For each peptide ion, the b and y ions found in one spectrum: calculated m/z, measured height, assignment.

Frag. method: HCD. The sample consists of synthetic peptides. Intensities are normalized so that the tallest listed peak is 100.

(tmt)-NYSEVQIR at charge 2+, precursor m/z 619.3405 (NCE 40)
175.12 87 y1
288.20 11 y2
344.21 41 b1
416.26 9 y3
507.28 25 b2
515.33 38 y4
594.31 23 b3
644.37 5 y5
723.35 100 b4
731.40 17 y6
822.42 36 b5
894.47 17 y7
950.48 27 b6

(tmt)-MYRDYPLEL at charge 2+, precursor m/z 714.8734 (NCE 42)
132.10 8 y1
361.21 22 b1
398.20 100 b4++
471.28 9 y4
479.74 11 b5++
524.27 15 b2
528.26 32 b6++
584.80 15 b7++
634.34 4 y5
649.33 9 b8++
680.38 4 b3
795.40 18 b4
958.47 4 b5

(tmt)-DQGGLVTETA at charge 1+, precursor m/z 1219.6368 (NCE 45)
191.10 3 y2
345.20 100 b1
473.26 34 b2
530.28 47 b3
587.30 97 b4
700.38 23 b5
799.45 5 b6

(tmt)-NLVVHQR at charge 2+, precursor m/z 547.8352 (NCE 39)
175.12 94 y1
303.18 15 y2
344.21 44 b1
396.75 28 b5++
440.24 15 y3
457.30 46 b2
460.78 31 b6++
556.37 82 b3
638.37 26 y5
655.43 100 b4
751.46 28 y6
792.49 27 b5
920.55 21 b6

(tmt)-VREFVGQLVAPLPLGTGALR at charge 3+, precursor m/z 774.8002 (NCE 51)
175.12 69 y1
243.17 8 b2++
288.20 8 y2
307.69 23 b3++
329.24 25 b1
359.24 4 y3
381.23 17 b4++
416.26 13 y4
430.76 6 b5++
459.27 31 b6++
485.34 14 b2
517.31 8 y5
523.30 100 b7++
574.33 40 y6
579.85 17 b8++
614.38 10 b3
629.38 8 b9++
687.41 24 y7
761.45 11 b4
784.47 49 y8
818.49 3 b13++
897.55 6 y9
917.54 53 b6
994.60 19 y10
1045.60 46 b7
1065.64 9 y11
1158.68 7 b8
1164.71 2 y12
1257.75 2 b9

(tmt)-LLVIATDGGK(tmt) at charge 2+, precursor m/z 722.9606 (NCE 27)
343.25 37 b1
376.28 8 y1
433.30 6 y2
456.34 44 b2
490.32 100 y3
555.41 65 b3
605.35 31 y4
668.49 51 b4
706.39 36 y5
739.53 35 b5
777.43 48 y6
840.58 17 b6
890.51 42 y7
955.60 47 b7
989.58 20 y8
1069.65 2 b9
1102.67 16 y9

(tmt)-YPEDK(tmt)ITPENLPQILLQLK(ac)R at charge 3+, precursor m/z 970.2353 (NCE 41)
175.12 38 y1
345.22 9 y2
393.23 100 b1
458.31 10 y3
490.29 3 b2
546.31 32 b5++
575.87 1 y9++
586.37 17 y4
602.85 23 b6++
619.33 9 b3
653.38 39 b7++
699.45 14 y5
701.90 1 b8++
734.36 49 b4
766.42 18 b9++
812.54 27 y6
823.45 51 b10++
879.99 22 b11++
925.62 17 y7
992.54 9 b13++
1049.09 1 b14++
1053.68 10 y8
1088.17 6 y16++
1091.61 5 b5
1105.63 3 b15++
1145.69 1 y17++
1150.73 72 y9
1204.70 4 b6
1258.74 4 y19++
1263.81 8 y10
1305.75 3 b7
1377.86 9 y11
1506.90 3 y12
1603.95 21 y13
1705.00 4 y14
1818.08 2 y15

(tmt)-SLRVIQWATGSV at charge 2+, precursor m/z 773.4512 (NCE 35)
118.09 13 y1
205.12 39 y2
262.14 9 y3
317.20 7 b1
363.19 12 y4
430.29 4 b2
434.22 4 y5
463.80 53 b6++
556.84 70 b7++
586.39 10 b3
592.36 100 b8++
642.88 65 b9++
671.40 61 b10++
685.46 7 b4
714.91 51 b11++
798.54 16 b5
926.60 31 b6
1112.68 15 b7
1183.71 23 b8
1229.70 2 y11
1284.76 6 b9
1341.78 6 b10

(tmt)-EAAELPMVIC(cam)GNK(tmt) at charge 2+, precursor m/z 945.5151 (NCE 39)
359.21 34 b1
376.28 18 y1
430.25 31 b2
490.32 9 y2
501.29 33 b3
547.34 20 y3
630.33 100 b4
707.37 30 y4
743.41 47 b5
820.45 18 y5
840.47 5 b6
919.52 7 y6
971.51 10 b7
1050.56 3 y7
1070.58 8 b8
1147.62 35 y8
1183.66 3 b9
1260.70 5 y9
1389.74 2 y10
1460.78 2 y11
1531.82 2 y12

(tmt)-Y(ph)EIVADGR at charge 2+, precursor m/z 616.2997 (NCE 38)
175.12 9 y1
232.14 100 y2
347.17 4 y3
418.20 7 y4
473.20 6 b1
517.27 3 y5
602.24 14 b2
630.36 3 y6
715.33 15 b3
759.40 2 y7
814.39 10 b4
885.43 5 b5
1000.46 19 b6
1057.48 2 b7